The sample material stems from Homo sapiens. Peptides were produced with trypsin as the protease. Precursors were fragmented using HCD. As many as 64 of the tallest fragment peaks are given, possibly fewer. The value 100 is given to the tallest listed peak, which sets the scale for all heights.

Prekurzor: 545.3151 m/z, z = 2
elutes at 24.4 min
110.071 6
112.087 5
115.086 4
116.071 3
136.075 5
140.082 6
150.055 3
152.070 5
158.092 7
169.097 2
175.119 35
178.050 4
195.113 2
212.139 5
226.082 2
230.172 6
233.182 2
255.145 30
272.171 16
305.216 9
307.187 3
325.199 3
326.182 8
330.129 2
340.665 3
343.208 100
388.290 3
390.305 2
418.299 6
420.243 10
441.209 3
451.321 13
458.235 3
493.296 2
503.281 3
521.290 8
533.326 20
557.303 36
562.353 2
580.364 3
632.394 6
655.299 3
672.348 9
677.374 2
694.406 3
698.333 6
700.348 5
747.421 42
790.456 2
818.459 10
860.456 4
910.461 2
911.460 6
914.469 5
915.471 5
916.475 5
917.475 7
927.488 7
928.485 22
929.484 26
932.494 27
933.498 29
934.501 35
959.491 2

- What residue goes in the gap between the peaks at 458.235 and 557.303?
  Observed 99.068, residue mass 99.068, matched to valine (V).

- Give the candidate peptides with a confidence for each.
  (tmtpro)-LDVDAPR [firm, 99%]

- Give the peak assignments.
  112.087 imm(R-NH3), 158.092 y1-NH3, 169.097 internal AP, 175.119 y1, 255.145 y2-NH3, 272.171 y2, 305.216 cleaved tag, 325.199 y3-H2O, 326.182 y3-NH3, 330.129 internal DVD, 343.208 y3, 390.305 a1, 418.299 b1, 441.209 y4-NH3, 458.235 y4, 533.326 b2, 557.303 y5, 632.394 b3, 655.299 y6-NH3, 747.421 b4, 818.459 b5

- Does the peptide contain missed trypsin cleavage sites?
  Missed sites: 0.